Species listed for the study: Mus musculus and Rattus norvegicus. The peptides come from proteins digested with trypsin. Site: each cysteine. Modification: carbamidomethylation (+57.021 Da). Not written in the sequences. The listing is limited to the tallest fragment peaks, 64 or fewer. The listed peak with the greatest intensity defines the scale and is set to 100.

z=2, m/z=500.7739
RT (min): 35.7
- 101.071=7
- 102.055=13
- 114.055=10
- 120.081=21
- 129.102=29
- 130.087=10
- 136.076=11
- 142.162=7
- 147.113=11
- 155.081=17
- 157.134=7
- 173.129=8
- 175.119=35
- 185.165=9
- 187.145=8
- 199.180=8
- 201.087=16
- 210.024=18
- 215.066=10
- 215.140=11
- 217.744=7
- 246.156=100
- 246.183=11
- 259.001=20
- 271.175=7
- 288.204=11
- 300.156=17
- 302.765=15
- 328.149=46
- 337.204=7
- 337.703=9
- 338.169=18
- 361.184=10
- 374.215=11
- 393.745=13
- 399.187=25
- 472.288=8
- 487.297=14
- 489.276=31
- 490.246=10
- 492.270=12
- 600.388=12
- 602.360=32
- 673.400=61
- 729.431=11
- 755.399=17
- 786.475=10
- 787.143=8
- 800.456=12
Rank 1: (fo)-GELALKDAR 90%
PTMs: formylation on the N-terminus; Formula: C42H73N13O15; Monoisotopic mass: 999.5349 Da; Mass error: -1.7 ppm; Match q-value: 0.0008; Observed mass: 999.533 Da; Residues the ladder does not order: G1-E2
Annotation: 102.055 imm E, 175.119 y1, 215.066 b2, 246.156 y2, 300.156 a3, 328.149 b3, 337.204 y6++, 361.184 y3, 393.745 y7++, 399.187 b4, 489.276 y4, 492.270 p-NH3++, 602.360 y5, 673.400 y6, 755.399 b7, 786.475 y7